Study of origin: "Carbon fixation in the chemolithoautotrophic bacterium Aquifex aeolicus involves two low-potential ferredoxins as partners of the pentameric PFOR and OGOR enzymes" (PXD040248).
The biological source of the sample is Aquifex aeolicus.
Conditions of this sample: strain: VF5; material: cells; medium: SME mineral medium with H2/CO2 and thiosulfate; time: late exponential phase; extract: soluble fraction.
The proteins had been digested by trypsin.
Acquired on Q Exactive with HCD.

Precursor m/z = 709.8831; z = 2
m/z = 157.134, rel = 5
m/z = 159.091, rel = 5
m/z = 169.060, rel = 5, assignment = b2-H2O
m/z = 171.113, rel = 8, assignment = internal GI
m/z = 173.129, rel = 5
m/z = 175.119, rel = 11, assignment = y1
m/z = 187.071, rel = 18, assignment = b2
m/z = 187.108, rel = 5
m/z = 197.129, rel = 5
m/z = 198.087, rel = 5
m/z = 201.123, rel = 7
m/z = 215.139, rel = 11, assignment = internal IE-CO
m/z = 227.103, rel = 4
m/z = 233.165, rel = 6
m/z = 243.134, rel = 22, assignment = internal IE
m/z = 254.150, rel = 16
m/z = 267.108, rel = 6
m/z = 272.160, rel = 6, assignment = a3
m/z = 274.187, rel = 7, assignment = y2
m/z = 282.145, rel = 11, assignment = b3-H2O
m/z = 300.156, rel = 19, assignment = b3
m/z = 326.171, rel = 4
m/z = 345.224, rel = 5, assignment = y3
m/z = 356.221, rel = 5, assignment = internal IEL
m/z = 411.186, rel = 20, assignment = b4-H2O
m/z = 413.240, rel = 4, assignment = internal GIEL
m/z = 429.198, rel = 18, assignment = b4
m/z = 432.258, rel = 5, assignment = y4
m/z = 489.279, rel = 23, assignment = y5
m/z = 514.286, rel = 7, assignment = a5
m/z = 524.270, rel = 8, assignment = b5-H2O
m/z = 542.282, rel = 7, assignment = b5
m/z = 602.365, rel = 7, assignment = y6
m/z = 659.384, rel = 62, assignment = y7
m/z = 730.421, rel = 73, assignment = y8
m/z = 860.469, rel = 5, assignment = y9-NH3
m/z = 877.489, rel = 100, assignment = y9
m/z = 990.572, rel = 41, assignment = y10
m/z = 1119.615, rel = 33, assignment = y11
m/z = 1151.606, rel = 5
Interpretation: EGIELFAGLGSAVR
Estimated probability: 0.99
Modified residues: none; Molecular formula: C63H103N17O20; Mass error: -3.4 ppm; Backbone bonds with an ion: 12 of 13; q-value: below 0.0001; Observed mass: 1417.752 Da